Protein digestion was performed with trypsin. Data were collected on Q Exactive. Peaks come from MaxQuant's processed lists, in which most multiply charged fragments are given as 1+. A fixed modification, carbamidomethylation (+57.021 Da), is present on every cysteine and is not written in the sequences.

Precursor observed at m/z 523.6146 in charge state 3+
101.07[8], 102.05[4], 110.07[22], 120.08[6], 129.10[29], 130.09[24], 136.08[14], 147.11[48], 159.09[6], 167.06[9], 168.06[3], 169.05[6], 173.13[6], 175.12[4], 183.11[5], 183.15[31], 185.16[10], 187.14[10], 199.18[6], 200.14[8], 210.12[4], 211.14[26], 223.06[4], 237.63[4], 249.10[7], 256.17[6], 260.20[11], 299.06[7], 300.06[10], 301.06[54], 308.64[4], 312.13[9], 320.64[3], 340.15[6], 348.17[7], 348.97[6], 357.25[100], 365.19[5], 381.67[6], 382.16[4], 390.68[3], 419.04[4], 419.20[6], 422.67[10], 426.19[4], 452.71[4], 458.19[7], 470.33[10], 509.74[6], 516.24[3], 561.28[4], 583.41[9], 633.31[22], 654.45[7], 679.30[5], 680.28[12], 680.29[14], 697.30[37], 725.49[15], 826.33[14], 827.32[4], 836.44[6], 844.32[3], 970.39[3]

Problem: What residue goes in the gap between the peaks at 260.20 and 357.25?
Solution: Between the peaks lies a gap of 97.05, matching proline (P), for which the residue mass is 97.05.

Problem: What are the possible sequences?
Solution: QVHAM[Oxidation]GGM[Oxidation]AALIPIK
Certainty: 99%
Other contenders: none close

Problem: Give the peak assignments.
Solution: 147.11 -> y1, 260.20 -> y2, 357.25 -> y3, 470.33 -> y4, 583.41 -> y5, 654.45 -> y6, 725.49 -> y7, 365.19 -> b3, 320.64 -> b6^2, 697.30 -> b7, 422.67 -> b8^2, 458.19 -> b9^2, 129.10 -> y1-18, 130.09 -> y1-17, 210.12 -> b2-18, 348.17 -> b3-17, 419.20 -> b4-17, 312.13 -> b6-17^2, 633.31 -> b7-64, 679.30 -> b7-18, 680.28 -> b7-17, 340.15 -> b7-18^2, 826.33 -> b8-18, 827.32 -> b8-17, 101.07 -> a1, 200.14 -> a2, 183.15 -> internal-IP-28, 211.14 -> internal-IP, 256.17 -> internal-AAL, 110.07 -> imm H

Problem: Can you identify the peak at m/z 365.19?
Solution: What appears at m/z 365.19 is b3, namely the first 3 residues (QVH), charge 1+.

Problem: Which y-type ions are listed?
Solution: y1, y2, y3, y4, y5, y6 and y7.

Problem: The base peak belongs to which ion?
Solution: The ion y3 gives the peak at m/z 357.25; it corresponds to the last 3 residues (PIK), charge 1+.

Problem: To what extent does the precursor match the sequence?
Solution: The computed m/z is 523.6144; the error is therefore +0.3 ppm.